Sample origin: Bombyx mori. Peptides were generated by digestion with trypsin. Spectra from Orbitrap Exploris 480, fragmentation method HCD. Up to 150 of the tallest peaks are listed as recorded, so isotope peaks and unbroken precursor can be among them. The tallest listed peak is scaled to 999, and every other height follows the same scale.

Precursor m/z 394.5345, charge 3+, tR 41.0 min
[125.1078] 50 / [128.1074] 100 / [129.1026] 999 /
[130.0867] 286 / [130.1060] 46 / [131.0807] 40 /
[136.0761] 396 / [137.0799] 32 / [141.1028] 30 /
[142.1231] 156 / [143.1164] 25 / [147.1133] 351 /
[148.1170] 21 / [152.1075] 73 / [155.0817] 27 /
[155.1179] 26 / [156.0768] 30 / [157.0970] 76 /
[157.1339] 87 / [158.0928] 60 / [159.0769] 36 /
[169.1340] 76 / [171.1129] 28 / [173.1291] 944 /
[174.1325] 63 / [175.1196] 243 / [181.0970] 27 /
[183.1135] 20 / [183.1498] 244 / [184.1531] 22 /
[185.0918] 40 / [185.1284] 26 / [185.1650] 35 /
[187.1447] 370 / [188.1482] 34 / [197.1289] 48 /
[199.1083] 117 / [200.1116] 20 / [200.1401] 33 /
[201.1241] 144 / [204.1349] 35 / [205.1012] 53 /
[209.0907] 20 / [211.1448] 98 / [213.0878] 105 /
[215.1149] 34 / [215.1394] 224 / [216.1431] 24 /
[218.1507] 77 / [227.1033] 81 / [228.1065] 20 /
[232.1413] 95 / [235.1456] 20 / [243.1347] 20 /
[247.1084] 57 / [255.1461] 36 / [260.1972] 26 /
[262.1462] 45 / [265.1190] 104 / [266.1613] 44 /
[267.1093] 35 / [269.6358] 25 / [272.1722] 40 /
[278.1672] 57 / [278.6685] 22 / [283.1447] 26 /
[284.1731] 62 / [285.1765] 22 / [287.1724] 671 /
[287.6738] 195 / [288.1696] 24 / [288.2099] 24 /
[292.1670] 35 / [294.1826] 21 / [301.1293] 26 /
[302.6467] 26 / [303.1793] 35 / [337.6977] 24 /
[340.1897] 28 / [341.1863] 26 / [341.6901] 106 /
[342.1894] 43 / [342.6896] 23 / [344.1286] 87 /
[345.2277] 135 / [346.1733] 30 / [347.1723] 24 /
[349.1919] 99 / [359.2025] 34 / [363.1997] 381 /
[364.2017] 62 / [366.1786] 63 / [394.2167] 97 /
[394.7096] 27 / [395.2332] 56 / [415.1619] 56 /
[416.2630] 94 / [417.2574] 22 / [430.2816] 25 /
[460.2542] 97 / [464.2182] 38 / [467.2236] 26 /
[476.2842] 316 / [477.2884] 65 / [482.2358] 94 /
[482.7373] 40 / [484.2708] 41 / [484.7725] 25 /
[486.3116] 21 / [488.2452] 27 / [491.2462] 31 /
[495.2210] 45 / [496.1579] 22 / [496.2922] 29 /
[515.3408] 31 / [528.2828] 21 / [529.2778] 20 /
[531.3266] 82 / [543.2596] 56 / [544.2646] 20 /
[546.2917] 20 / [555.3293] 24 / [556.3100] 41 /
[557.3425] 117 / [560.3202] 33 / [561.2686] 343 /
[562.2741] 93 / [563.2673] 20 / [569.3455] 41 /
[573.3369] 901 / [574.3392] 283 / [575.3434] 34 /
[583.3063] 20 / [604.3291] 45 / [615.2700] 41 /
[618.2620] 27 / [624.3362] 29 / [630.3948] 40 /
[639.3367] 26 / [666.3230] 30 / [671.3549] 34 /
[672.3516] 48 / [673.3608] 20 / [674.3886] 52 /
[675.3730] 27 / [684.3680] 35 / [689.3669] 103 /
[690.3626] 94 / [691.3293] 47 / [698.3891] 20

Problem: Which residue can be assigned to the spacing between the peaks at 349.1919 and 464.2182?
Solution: Gap of 115.0263 observed, consistent with residue mass 115.0269 for aspartate (D).

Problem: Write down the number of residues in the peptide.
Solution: Its length is 10 residues.

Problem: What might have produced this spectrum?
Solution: SIEYKPDMAK
Assignment confidence: 99%

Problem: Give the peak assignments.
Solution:
y(1)-H2O	129.1026
y(1)-NH3	130.0867
y(1)-H2O isotope	130.1060
immonium Y	136.0761
immonium Y isotope	137.0799
y(1)	147.1133
y(1) isotope	148.1170
a(2)	173.1291
a(2) isotope	174.1325
b(2)-H2O	183.1135
y(2)-H2O	200.1401
b(2)	201.1241
y(2)	218.1507
internal-PDM	344.1286
y(3)	349.1919
y(4)	464.2182
y(8)-H2O 2+	482.2358
y(8)-H2O 2+ isotope	482.7373
y(8) 2+	491.2462
y(5)-H2O	543.2596
y(5)-H2O isotope	544.2646
y(5)	561.2686
y(5) isotope	562.2741
y(6)-H2O	671.3549
y(6)	689.3669

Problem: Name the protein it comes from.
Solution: UDP-glucuronosyltransferase (UGT41A1, G9LPV2), residues 399 to 408.

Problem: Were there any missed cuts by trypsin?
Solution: None present.

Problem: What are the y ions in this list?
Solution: y1, y2, y3, y4, y5, y6 and y8.

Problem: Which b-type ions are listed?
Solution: b2.